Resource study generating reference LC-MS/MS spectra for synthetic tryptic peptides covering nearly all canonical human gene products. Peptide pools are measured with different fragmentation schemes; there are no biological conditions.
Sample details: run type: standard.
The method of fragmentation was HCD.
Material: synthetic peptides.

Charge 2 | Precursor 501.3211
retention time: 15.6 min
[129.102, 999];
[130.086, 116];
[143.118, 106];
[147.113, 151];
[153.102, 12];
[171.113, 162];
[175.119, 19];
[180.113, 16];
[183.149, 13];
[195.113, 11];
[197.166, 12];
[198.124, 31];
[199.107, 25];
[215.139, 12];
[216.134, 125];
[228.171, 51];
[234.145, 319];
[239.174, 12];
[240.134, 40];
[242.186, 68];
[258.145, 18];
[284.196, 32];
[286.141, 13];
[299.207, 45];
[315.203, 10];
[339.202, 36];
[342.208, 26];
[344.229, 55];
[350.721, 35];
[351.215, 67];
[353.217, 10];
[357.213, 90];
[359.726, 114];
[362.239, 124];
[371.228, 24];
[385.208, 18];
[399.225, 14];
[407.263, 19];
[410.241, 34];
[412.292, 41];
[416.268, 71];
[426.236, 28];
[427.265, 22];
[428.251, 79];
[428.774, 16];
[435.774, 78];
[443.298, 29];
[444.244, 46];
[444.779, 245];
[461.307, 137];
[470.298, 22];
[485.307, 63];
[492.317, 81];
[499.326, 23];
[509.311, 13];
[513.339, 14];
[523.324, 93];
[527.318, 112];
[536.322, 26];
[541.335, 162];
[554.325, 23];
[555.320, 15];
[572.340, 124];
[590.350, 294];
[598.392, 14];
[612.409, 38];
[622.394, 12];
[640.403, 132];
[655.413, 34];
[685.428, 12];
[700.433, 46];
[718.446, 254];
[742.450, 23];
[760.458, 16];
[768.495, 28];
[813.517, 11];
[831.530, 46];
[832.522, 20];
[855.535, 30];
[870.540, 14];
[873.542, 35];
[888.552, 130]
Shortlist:
  LGLKEVKSK	99%
Molecular formula: C45H84N12O13
Calculated monoisotopic mass: 1000.6281 Da
Mass error: -0.4 ppm
Intensity explained: 88%
Bond coverage: 8 of 8
Residues whose order the peaks leave open: none
Peak labels: 129.102: y1-H2O, 130.086: y1-NH3, 143.118: a2, 147.113: y1, 153.102: b2-H2O, 171.113: b2, 216.134: y2-H2O, 228.171: int VK, 234.145: y2, 240.134: int KE-H2O, 242.186: int LK, 258.145: int KE, 284.196: b3, 299.207: int GLK, 315.203: int VKS, 339.202: int KEV-H2O, 344.229: y3-H2O, 350.721: y6-H2O²⁺, 351.215: y6-NH3²⁺, 353.217: int LKE-H2O, 357.213: int KEV, 359.726: y6²⁺, 362.239: y3, 371.228: int LKE, 407.263: y7-H2O²⁺, 412.292: b4, 416.268: y7²⁺, 428.251: int GLKE, 435.774: y8-H2O²⁺, 443.298: y4-H2O, 444.244: int EVKS, 444.779: y8²⁺, 461.307: y4, 470.298: int LKEV, 485.307: int KEVK, 492.317: parent-H2O²⁺, 513.339: a5, 523.324: b5-H2O, 541.335: b5, 572.340: y5-H2O, 590.350: y5, 612.409: a6, 622.394: b6-H2O, 640.403: b6, 700.433: y6-H2O, 718.446: y6, 768.495: b7, 813.517: y7-H2O, 831.530: y7, 855.535: b8, 870.540: y8-H2O, 888.552: y8